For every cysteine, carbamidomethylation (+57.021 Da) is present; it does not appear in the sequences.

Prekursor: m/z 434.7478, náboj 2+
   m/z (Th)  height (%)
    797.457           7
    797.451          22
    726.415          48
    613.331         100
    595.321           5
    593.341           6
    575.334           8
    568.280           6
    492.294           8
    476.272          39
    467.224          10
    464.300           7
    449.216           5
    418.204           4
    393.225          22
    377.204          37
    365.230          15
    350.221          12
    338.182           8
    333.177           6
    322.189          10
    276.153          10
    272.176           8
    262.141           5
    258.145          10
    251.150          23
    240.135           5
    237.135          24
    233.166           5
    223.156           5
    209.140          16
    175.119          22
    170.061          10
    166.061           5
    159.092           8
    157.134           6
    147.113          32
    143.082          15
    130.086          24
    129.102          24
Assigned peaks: {"y1-H2O+": 129.102, "y1-NH3+": 130.086, "b2+": 143.082, "y1+": 147.113, "HV-CO internal": 209.140, "LH-CO internal": 223.156, "HV internal": 237.135, "LH internal": 251.150, "y2-H2O+": 258.145, "y2+": 276.153, "ALH internal": 322.189, "HVT internal": 338.182, "LHV internal": 350.221, "a4+": 365.230, "y3+": 377.204, "b4+": 393.225, "a5+": 464.300, "HVTE internal": 467.224, "y4+": 476.272, "b5+": 492.294, "b6-H2O+": 575.334, "b6+": 593.341, "y5-H2O+": 595.321, "y5+": 613.331, "y6+": 726.415, "y7+": 797.451}
Hits:
#1 AALHVTEK 99%
Elemental formula: C38H65N11O12
Calculated monoisotopic mass: 867.4814 Da
Mass error: -0.4 ppm
Backbone bonds with an ion: 7 of 7
Neutral mass: 867.481 Da
Stretches of unproven order: none

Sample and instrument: The study covers Spodoptera frugiperda and Trichoplusia ni. Conditions of this sample: strain: High Five; material: cells; extract: tryptic peptides, high pH reversed-phase prefractionated; method: MaxQuant Andromeda peak list, HCD FTMS. Proteolytic enzyme: trypsin. Multiply charged fragments may be listed at their singly charged m/z, since the data were charge-deconvoluted.